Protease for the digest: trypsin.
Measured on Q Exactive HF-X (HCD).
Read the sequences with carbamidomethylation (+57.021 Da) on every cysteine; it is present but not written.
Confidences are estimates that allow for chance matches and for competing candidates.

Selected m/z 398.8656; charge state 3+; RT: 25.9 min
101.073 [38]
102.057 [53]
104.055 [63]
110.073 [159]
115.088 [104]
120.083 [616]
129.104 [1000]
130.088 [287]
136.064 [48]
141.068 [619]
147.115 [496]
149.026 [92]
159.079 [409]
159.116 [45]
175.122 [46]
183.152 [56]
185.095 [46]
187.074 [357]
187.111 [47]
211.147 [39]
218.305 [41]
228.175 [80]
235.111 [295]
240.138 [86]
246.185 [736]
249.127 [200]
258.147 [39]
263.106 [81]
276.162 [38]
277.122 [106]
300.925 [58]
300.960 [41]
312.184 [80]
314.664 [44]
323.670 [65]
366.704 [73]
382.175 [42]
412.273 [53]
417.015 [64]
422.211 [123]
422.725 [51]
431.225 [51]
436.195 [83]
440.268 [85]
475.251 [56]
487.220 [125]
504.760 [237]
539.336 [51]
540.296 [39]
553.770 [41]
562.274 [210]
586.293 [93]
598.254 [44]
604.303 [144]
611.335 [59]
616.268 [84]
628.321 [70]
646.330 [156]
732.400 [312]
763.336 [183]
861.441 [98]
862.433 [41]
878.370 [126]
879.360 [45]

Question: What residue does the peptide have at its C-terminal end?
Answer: Residue: lysine (K).

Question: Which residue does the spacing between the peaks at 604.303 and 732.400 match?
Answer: The separation is 128.097, consistent with lysine (K) at residue mass 128.095.

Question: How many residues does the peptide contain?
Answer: It has 10 residues.

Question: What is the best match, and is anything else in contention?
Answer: {"ADFEKENDVK": "very high"}

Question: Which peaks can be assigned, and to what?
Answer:
mz,ion
102.057,imm E
120.083,imm F
129.104,y1-H2O+
130.088,y1-NH3+
147.115,y1+
159.079,a2+
187.074,b2+
228.175,y2-H2O+
235.111,internal DF-CO
240.138,internal EK-H2O
246.185,y2+
249.127,internal FE-CO
258.147,internal EK
263.106,internal DF
277.122,internal FE
366.704,y6++
431.225,y7++
487.220,internal KEND
504.760,y8++
562.274,y9++
586.293,y5-H2O+
604.303,y5+
732.400,y6+
861.441,y7+

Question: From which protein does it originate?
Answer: Maltodextrin-binding protein (RAK27_08035, A0AAW9JVF5, Carnobacterium maltaromaticum), residues 60 to 69.